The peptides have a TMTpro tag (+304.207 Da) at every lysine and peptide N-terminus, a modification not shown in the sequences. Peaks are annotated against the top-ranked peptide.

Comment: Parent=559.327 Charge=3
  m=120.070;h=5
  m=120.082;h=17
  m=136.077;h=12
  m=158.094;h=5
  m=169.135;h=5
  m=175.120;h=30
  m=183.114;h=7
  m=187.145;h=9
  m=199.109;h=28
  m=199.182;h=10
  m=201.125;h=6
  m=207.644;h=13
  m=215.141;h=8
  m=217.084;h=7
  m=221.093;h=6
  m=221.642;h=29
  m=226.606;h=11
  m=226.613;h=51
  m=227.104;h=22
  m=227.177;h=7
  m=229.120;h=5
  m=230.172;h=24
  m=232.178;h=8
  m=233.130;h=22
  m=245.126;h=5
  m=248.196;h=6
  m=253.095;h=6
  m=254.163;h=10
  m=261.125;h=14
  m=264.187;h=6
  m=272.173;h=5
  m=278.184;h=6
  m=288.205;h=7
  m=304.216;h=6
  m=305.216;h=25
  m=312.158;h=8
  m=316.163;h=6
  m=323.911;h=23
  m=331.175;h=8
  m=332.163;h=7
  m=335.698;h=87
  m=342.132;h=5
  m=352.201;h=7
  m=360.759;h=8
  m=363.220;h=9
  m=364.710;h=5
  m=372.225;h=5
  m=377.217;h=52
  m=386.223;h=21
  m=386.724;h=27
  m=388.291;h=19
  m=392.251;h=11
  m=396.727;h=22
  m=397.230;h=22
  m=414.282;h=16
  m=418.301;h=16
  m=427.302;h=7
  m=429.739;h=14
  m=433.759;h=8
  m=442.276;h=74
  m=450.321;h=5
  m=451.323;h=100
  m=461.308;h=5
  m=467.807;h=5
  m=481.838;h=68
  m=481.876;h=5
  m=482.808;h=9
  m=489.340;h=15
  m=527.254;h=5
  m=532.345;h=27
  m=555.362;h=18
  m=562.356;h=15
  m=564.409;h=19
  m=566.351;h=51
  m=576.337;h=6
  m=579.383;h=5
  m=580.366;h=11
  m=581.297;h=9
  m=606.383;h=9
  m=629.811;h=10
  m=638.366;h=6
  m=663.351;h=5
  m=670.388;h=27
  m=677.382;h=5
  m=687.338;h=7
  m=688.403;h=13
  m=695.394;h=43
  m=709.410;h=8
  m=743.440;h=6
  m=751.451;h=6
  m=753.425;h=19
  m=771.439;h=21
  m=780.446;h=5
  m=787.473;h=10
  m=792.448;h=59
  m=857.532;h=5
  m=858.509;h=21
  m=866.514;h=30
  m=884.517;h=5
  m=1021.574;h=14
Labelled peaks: 451.323 = y_1; 335.698 = b_3++; 442.276 = b_1; 792.448 = y_4; 377.217 = b_4-H2O++; 566.351 = y_2; 695.394 = y_3; 866.514 = b_5-H2O; 221.642 = b_1++; 199.109 = internal PE-CO; 670.388 = b_3; 305.216 = cleaved tag; 227.104 = internal PE; 397.230 = y_4++ isotope; 396.727 = y_4++; 386.223 = b_4++; 771.439 = b_4; 753.425 = b_4-H2O; 555.362 = b_2; 414.282 = a_1; 187.145 = internal TI-CO; 215.141 = internal TI; 433.759 = b_5-H2O++; 217.084 = internal DT; 743.440 = a_4; 201.125 = internal LD-CO; 278.184 = b_2++; 229.120 = internal LD; 677.382 = y_3-H2O; 342.132 = internal PED; 884.517 = b_5
Leading candidate: HLDTIPEDK (99%)
PTMs: only the fixed ones
Formula: C62[13C]14H124N14[15N]4O23
Theoretical neutral mass: 1674.9438 Da
Share of listed intensity explained: 51%
Cleavages seen: 8 of 8
Order not shown by the fragments: none

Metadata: Sample from Mus musculus. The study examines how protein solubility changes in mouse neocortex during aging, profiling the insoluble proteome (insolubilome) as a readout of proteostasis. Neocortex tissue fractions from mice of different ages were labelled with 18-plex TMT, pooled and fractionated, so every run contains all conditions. Experimental condition: run type: fraction series; material: neocortex; fraction: basic pH fraction 54. The proteins underwent trypsin digestion. MS2 spectra: HCD, acquired on Orbitrap Exploris 480.